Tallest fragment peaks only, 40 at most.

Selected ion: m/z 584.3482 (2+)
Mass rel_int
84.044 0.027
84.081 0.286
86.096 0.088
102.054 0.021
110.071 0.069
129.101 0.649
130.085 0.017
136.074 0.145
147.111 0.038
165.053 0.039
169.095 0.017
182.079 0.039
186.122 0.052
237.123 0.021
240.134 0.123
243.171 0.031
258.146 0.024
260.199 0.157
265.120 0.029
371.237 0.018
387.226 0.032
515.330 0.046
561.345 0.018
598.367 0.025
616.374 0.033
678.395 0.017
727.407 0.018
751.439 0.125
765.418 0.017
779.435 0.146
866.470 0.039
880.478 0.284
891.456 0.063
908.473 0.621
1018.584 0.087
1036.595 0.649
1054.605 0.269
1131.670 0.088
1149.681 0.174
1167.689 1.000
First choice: RMVKTYEKL (prob. 99%)
Modified residues: none | Calculated monoisotopic mass: 1166.6482 Da | Precursor error: +28.8 ppm | Bond coverage: 6 of 8 | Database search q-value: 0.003 | Protein match: Integrin beta-2 (ITGB2, P05107) | Position in protein: 325-333 | Observed mass: 1166.682 Da
Assignments: 84.044 (immonium E-H2O), 84.081 (immonium K-NH3), 86.096 (immonium L/I), 136.074 (immonium Y), 243.171 (y2-NH3+), 260.199 (y2+), 371.237 (y3-H2O+), 387.226 (b3+), 515.330 (b4+), 598.367 (b5-H2O+), 616.374 (b5+), 751.439 (a6+), 779.435 (b6+), 891.456 (b7-NH3+), 908.473 (b7+), 1018.584 (b8-H2O+), 1036.595 (b8+), 1167.689 (prec+)

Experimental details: The origin of the sample is Homo sapiens. Recorded for this sample: material: leukemic blasts; clinical group: acute myeloid leukemia; extract: MHC class I peptides. The workflow contained no protease digestion step. Source instrument: Q Exactive HF.